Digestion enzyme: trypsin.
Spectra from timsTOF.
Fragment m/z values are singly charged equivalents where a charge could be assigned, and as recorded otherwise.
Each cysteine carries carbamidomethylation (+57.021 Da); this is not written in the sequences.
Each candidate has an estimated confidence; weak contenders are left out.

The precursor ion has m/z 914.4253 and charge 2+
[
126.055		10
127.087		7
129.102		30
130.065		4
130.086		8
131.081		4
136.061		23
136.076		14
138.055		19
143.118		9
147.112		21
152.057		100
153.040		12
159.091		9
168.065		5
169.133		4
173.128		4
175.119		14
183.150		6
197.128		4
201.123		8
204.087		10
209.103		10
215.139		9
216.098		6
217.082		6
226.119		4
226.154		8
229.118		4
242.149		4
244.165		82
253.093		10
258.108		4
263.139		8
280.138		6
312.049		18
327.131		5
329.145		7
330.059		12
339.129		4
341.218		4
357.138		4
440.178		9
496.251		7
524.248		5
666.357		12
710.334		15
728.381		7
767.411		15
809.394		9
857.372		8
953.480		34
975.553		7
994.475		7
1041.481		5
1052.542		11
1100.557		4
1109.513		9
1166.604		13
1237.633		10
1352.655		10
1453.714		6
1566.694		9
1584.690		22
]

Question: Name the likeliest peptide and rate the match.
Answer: ESGTTDANVWTGLHDPK (near certain, 99%)

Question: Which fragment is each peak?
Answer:
  129.102 y1-H2O
  130.086 y1-NH3
  147.112 y1
  159.091 imm W
  217.082 b2
  226.154 y2-H2O
  244.165 y2
  357.138 b4-H2O
  496.251 y4
  666.357 y6
  767.411 y7
  953.480 y8
  1052.542 y9
  1166.604 y10
  1237.633 y11
  1352.655 y12
  1453.714 y13
  1566.694 b15-H2O
  1584.690 b15

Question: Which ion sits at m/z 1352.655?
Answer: m/z 1352.655 is assigned as y12, that is, the last 12 residues (DANVWTGLHDPK), charge 1+.